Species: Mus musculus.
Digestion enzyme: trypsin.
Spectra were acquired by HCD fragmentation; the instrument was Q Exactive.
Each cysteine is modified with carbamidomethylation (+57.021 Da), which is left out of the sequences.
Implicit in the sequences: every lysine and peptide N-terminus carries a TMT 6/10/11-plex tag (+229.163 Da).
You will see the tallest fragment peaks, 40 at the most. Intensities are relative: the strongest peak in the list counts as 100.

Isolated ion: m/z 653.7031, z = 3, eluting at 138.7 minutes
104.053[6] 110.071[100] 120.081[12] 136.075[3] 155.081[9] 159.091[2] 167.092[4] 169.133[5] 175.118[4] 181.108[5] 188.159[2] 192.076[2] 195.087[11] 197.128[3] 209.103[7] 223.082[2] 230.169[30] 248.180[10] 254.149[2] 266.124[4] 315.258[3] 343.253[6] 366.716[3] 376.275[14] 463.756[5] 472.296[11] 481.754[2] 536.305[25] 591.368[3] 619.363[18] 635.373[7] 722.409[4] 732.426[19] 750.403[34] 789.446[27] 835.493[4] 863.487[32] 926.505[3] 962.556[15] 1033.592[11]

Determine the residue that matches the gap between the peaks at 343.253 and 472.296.
The separation is 129.043, consistent with glutamate (E) at residue mass 129.043.

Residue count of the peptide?
The peptide is 13 residues long.

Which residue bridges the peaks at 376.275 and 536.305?
Peak-to-peak difference 160.030; matches cysteine (C) with carbamidomethylation, residue mass 160.031.

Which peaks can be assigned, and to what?
376.275 y1, 536.305 y2, 635.373 y3, 732.426 y4, 366.716 y4^2+, 789.446 y5, 926.505 y6, 463.756 y6^2+, 343.253 b1, 472.296 b2, 619.363 b3, 750.403 b4, 863.487 b5, 962.556 b6, 1033.592 b7, 315.258 a1, 591.368 a3, 722.409 a4, 835.493 a5, 155.081 int(GP), 167.092 int(HG-CO), 169.133 int(PV-CO), 181.108 int(AH-CO), 195.087 int(HG), 197.128 int(PV), 209.103 int(AH), 254.149 int(GPV), 266.124 int(AHG), 104.053 imm(M), 110.071 imm(H), 120.081 imm(F), 230.169 cleaved tag

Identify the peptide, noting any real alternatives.
LEFMLVAHGPVCK (high, 99%)

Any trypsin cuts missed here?
Missed cleavages: none.

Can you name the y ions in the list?
y1, y2, y3, y4, y5 and y6.